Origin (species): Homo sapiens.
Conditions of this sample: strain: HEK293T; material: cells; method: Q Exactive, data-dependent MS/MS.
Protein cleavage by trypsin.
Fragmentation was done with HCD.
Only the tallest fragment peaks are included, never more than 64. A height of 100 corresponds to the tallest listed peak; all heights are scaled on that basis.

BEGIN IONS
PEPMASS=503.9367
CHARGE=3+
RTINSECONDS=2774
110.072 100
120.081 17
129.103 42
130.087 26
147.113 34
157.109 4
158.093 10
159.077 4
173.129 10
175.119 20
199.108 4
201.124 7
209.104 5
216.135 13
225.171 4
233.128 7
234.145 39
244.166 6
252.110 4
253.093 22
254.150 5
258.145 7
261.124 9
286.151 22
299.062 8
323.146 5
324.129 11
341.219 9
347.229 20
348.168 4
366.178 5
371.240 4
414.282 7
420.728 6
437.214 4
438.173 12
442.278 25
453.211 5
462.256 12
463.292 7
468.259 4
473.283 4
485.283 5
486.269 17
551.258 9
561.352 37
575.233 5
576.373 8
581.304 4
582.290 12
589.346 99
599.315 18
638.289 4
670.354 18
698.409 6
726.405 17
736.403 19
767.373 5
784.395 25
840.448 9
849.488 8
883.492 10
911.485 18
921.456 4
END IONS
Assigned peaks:
- y1 +K, 147.113
- y2 +S, 234.145
- y3 +L, 347.229
- y4 +D, 462.256
- y5 +H, 599.315
- y6 +A, 670.354
- y7 +N, 784.395
- y8 +H, 921.456
- b3 +RIT, 371.240
- b4 +A, 442.278
- b5 +F, 589.346
- b6 +H, 726.405
- b7 +N, 840.448
- b7++, 420.728
- b8 +A, 911.485
- b10++ +HD, 582.290
- y1-H2O, 129.103
- y1-NH3, 130.087
- y2-H2O, 216.135
- y5-H2O, 581.304
- y7-NH3, 767.373
- a4, 414.282
- a5, 561.352
- a6, 698.409
- a8, 883.492
- LS-CO internal, 173.129
- LS internal, 201.124
- AH internal, 209.104
- HN internal, 252.110
- HD internal, 253.093
- HNA internal, 323.146
- AHD internal, 324.129
- HDL internal, 366.178
- AHDL internal, 437.214
- NAHD internal, 438.173
- HDLS internal, 453.211
- immonium H, 110.072
- immonium F, 120.081
Plausible peptides:
#1 RITAFHNAHDLSK (prob. 0.99)
Share of listed intensity explained: 77%
Protein match: Cohesin subunit SA-2 (STAG2, Q8N3U4)
Protein's organism: Homo sapiens
Observed mass: 1508.788 Da
Order taken from the database: R1-T3